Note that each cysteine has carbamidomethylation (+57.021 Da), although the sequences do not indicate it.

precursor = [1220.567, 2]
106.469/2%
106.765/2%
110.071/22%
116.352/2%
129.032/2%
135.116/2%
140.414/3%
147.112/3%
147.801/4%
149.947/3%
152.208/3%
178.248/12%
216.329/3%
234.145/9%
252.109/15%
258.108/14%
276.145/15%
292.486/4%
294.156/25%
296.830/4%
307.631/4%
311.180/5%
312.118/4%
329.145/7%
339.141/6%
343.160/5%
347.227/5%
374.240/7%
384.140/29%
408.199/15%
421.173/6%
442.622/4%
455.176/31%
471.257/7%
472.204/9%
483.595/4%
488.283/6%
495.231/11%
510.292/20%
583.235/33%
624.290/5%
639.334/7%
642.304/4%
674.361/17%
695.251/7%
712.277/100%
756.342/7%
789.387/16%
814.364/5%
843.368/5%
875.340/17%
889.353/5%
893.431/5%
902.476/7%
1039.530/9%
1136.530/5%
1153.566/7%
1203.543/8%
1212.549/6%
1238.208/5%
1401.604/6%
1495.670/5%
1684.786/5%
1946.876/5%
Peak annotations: y1 at 147.112; y3 at 374.240; y4 at 488.283; y5 at 674.361; y6 at 789.387; y7 at 902.476; y8 at 1039.530; y9 at 1153.566; y14 at 1684.786; b3 at 294.156; b4 at 408.199; b5 at 495.231; b6 at 642.304; b7 at 756.342; b8 at 843.368; b13 at 1401.604; y4-NH3 at 471.257; b3-H2O at 276.145; b6-H2O at 624.290; int(HNS) at 339.141; int(DEIN) at 472.204; imm H at 110.071
Likeliest peptide: GVHNSFNSSDEINHLDWNNLK (0.99)
PTMs: none; Formula: C105H154N32O36; Theoretical neutral mass: 2439.1203 Da; Share of listed intensity explained: 34%; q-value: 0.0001; Precursor neutral mass: 2439.119 Da; Residues the ladder does not order: G1-H3, S9-I12, N19-L20

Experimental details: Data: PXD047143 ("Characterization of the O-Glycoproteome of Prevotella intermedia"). Source species: Prevotella intermedia ATCC 25611 = DSM 20706. Sample details: strain: ATCC 25611. Peptides were produced with trypsin as the protease. MS/MS acquired on Orbitrap Fusion Lumos.